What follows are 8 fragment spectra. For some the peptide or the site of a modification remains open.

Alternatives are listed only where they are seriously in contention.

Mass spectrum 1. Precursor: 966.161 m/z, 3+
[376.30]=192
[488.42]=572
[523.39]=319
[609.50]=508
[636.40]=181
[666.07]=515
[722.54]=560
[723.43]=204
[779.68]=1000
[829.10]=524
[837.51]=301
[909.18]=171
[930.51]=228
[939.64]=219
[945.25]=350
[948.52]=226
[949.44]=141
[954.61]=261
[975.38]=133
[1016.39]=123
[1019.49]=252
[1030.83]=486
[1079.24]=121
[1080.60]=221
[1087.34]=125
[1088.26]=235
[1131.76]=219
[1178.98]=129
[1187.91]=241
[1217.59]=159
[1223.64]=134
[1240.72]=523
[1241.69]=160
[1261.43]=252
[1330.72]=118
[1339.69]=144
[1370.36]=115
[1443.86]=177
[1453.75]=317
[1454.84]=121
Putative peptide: (tmt)-ERGQC(cam)DLELINVC(cam)NENSLFK(tmt)
Match confidence: 99%
Close rivals: none in contention
Formula: C117[13C]8H204N32[15N]2O40S2
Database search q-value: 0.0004
Residues the ladder does not order: E1-C5, L7-E8, N14-E15
Peak labels:
* 376.30 = y1
* 523.39 = y2
* 636.40 = y3
* 723.43 = y4
* 837.51 = y5
* 1080.60 = y7
* 1240.72 = y8
* 1339.69 = y9
* 1453.75 = y10
* 1019.49 = y15²⁺
* 975.38 = b6
* 488.42 = b6²⁺
* 1217.59 = b8
* 609.50 = b8²⁺
* 1330.72 = b9
* 666.07 = b9²⁺
* 1443.86 = b10
* 722.54 = b10²⁺
* 779.68 = b11²⁺
* 829.10 = b12²⁺
* 909.18 = b13²⁺
* 1030.83 = b15²⁺
* 1087.34 = b16²⁺
* 1187.91 = b18²⁺
* 948.52 = y6-H2O
* 1223.64 = y8-NH3
* 949.44 = y6-H2O 13C
* 1241.69 = y8 13C
* 1454.84 = y10 13C

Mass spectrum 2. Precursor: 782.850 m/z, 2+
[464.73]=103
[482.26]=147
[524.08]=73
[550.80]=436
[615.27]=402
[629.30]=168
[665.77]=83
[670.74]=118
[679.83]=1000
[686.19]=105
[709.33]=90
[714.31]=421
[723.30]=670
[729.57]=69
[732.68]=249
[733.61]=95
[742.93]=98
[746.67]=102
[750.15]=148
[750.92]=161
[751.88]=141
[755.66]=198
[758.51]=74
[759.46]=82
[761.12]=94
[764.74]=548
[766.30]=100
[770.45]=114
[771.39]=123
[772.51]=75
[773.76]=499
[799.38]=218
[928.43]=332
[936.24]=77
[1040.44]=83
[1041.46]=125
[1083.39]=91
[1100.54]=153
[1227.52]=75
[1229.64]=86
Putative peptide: (tmt)-DHFGLEGDEEST
Match confidence: 99%
Close rivals: none in contention
Formula: C63[13C]4H98N15[15N]O27
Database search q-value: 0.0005
Residues the ladder does not order: D1-H2, G7-D8
Peak labels:
* 766.30 = y7
* 936.24 = y9
* 1083.39 = y10
* 482.26 = b2
* 629.30 = b3
* 686.19 = b4
* 799.38 = b5
* 928.43 = b6
* 464.73 = b6²⁺
* 1100.54 = b8
* 550.80 = b8²⁺
* 1229.64 = b9
* 615.27 = b9²⁺
* 679.83 = b10²⁺
* 723.30 = b11²⁺
* 771.39 = a5
* 773.76 = precursor-H2O²⁺

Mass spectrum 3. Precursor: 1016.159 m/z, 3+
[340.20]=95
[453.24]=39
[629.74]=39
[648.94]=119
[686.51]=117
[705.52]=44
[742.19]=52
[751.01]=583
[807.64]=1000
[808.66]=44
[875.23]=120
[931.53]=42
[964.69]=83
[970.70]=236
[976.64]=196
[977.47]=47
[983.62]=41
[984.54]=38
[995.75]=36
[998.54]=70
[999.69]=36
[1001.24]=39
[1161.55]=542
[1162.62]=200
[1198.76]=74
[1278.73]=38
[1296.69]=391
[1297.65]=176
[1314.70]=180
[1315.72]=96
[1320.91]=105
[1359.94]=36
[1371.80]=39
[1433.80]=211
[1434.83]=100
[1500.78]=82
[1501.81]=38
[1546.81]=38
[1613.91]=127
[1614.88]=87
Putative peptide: (tmt)-VTEDENDEPIEIPSEDDGTVLLSTVT
Match confidence: 60%
Close rivals: none in contention
Peak labels:
* 1433.80 = y14
* 1546.81 = y15
* 1161.55 = b8
* 1371.80 = b10
* 686.51 = b10²⁺
* 1500.78 = b11
* 751.01 = b11²⁺
* 1613.91 = b12
* 807.64 = b12²⁺
* 1320.91 = b22²⁺
* 1198.76 = b20-H2O²⁺
* 1162.62 = b8 13C
* 1434.83 = y14 13C
* 1501.81 = b11 13C
* 1614.88 = b12 13C

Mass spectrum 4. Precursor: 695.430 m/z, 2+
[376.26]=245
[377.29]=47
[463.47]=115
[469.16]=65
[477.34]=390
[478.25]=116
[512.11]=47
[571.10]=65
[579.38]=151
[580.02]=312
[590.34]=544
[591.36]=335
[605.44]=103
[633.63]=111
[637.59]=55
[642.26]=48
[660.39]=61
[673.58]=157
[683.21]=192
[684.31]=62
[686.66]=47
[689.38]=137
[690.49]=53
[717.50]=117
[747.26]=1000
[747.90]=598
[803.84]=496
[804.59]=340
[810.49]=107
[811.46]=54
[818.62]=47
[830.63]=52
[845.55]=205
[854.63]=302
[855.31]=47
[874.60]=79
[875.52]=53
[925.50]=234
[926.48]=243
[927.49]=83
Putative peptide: (tmt)-STAALPMLK(tmt)
Match confidence: 35%
Close rivals: none in contention
Peak labels:
* 376.26 = y1
* 717.50 = y4
* 830.63 = y5
* 673.58 = b5
* 686.66 = precursor-H2O²⁺
* 377.29 = y1 13C

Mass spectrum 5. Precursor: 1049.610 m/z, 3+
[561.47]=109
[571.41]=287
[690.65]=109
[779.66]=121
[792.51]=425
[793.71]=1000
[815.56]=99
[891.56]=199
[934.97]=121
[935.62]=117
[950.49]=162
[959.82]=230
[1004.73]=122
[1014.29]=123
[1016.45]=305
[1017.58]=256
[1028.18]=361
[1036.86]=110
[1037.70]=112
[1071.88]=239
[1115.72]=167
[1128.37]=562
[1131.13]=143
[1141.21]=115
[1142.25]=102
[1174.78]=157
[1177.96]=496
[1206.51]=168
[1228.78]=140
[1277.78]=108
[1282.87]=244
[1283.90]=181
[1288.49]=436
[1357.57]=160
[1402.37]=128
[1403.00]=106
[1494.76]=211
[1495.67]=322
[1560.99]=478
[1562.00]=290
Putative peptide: (tmt)-ILDNLSMVIK(tmt)PGETTALVGSSGAGK(tmt) isolated at M+1
Match confidence: 99%
Close rivals: none in contention
Formula: C130[13C]12H244N31[15N]3O42S
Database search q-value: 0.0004
Residues the ladder does not order: L2-D3, N4-L5, M7-V8, P11-E13, T14-A16, G22-A23, G24-K25
Peak labels:
* 561.47 = y4
* 792.51 = y7
* 891.56 = y8
* 1004.73 = y9
* 1277.78 = y12
* 1560.99 = y15
* 959.82 = y16²⁺
* 1016.45 = y17²⁺
* 1131.13 = y19²⁺
* 1174.78 = y20²⁺
* 1288.49 = y22²⁺
* 1402.37 = y24²⁺
* 571.41 = b3
* 1115.72 = b8
* 1228.78 = b9
* 793.71 = b10²⁺
* 934.97 = b13²⁺
* 1071.88 = b16²⁺
* 1128.37 = b17²⁺
* 1177.96 = b18²⁺
* 1206.51 = b19²⁺
* 1357.57 = b23²⁺
* 1562.00 = y15 13C

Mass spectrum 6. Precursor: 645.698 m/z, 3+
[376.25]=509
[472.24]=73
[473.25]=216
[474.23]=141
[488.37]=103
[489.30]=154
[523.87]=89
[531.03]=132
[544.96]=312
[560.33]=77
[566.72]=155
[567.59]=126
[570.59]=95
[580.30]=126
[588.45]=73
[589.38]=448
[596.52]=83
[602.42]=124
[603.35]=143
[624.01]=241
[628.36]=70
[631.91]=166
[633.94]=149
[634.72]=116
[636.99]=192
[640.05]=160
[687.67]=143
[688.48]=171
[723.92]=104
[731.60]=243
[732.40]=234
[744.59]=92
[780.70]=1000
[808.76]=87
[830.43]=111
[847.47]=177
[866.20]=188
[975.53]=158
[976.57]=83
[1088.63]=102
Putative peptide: (tmt)-IELFDQIDENLK(tmt)
Match confidence: 99%
Close rivals: none in contention
Formula: C82[13C]8H145N17[15N]2O27
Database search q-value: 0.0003
Residues the ladder does not order: I1-E2, L3-Q6, I7-E9
Peak labels:
* 376.25 = y1
* 489.30 = y2
* 603.35 = y3
* 472.24 = b2
* 975.53 = b6
* 488.37 = b6²⁺
* 780.70 = b11²⁺
* 544.96 = y7²⁺ or b7²⁺
* 602.42 = y8²⁺ or b8²⁺
* 830.43 = y5-NH3 or b5-NH3
* 847.47 = y5 or b5
* 1088.63 = y7 or b7
* 976.57 = b6 13C

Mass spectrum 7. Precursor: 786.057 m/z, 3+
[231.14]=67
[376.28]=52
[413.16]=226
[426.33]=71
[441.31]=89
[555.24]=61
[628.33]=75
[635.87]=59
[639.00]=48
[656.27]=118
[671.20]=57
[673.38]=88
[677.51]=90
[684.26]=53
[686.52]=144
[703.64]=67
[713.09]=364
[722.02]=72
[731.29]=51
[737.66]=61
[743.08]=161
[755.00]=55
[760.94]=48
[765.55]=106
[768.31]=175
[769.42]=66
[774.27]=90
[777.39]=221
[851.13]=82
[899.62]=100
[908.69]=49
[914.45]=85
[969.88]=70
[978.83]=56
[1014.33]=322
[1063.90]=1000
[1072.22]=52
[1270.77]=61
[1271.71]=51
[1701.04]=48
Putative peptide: (tmt)-LGLGIDEDEVTAEEPSAAVPD
Match confidence: 60%
Close rivals: none in contention
Peak labels:
* 231.14 = y2
* 656.27 = y7
* 914.45 = y9
* 1270.77 = b10
* 635.87 = b10²⁺
* 686.52 = b11²⁺
* 722.02 = b12²⁺
* 1701.04 = b14
* 851.13 = b14²⁺
* 978.83 = b17²⁺
* 1014.33 = b18²⁺
* 1063.90 = b19²⁺
* 768.31 = y8-NH3
* 677.51 = b11-H2O²⁺
* 713.09 = b12-H2O²⁺
* 777.39 = b13-H2O²⁺
* 899.62 = b15²⁺ or a7
* 769.42 = y8-NH3 13C
* 1271.71 = b10 13C

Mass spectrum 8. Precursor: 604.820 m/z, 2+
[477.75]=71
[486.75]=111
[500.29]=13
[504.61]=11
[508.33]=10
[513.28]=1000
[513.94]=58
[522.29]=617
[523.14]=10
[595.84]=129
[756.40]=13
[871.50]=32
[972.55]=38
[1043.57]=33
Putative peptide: (tmt)-GLNELDTAF
Match confidence: 90%
Close rivals: none in contention
Formula: C51[13C]4H86N11[15N]O18
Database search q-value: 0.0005
Residues the ladder does not order: G1-L5
Peak labels:
* 756.40 = b5
* 871.50 = b6
* 972.55 = b7
* 1043.57 = b8
* 595.84 = precursor-H2O²⁺

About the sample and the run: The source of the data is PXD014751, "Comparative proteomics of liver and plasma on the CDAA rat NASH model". The sample analysed here came from Rattus norvegicus. Sample details: strain: Han Wistar (RjHan:WI); time: 12 weeks on diet; diet: CDAA and CSAA animals mixed in one TMT plex. Proteolysis was carried out with trypsin. The mass spectrometer used was Orbitrap Fusion Lumos, with CID as the fragmentation method. Low-resolution MS/MS; allow 0.5 m/z on fragment masses.